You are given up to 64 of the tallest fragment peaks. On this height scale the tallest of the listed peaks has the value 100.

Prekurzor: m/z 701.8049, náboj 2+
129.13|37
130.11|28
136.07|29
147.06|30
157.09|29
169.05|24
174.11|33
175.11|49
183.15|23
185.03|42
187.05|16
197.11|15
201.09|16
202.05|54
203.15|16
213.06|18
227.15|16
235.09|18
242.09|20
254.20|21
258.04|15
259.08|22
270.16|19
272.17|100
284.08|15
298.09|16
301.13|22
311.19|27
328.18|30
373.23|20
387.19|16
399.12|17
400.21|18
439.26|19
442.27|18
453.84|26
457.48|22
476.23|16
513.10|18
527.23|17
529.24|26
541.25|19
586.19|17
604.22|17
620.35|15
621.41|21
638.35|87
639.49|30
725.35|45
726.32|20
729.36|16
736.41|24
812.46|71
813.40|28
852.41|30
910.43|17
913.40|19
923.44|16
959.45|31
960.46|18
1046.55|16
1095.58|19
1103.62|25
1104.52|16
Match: NSGSFSSPSIS(+79.97)PR
Posterior probability: 0.98
Mods: phosphorylation on S11
Precursor mass error: +1.9 ppm
Matched intensity: 55%
Species: Mus musculus
Neutral mass: 1401.595 Da
Peak identities:
157.09	y1-H2O+
174.11	a2+
175.11	y1+
185.03	b2-NH3+
202.05	b2+
242.09	b3-NH3+
254.20	y2-H2O+
259.08	b3+
272.17	y2+
328.18	b4-H2O+
439.26	y3+
476.23	b5-NH3+
529.24	y9++
541.25	y5-H3PO4+
638.35	y6-H3PO4+
639.49	y6-H3PO4+ iso1
725.35	y7-H3PO4+
726.32	y7-H3PO4+ iso1
736.41	y6+
812.46	y8-H3PO4+
813.40	y8-H3PO4+ iso1
910.43	y8+
959.45	y9-H3PO4+
960.46	y9-H3PO4+ iso1
1046.55	y10-H3PO4+
1103.62	y11-H3PO4+
1104.52	y11-H3PO4+ iso1

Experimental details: The sample analysed here came from Mus musculus. Instrument for these spectra: Orbitrap Fusion Lumos. MS2 resolution: low (0.5 m/z tolerance).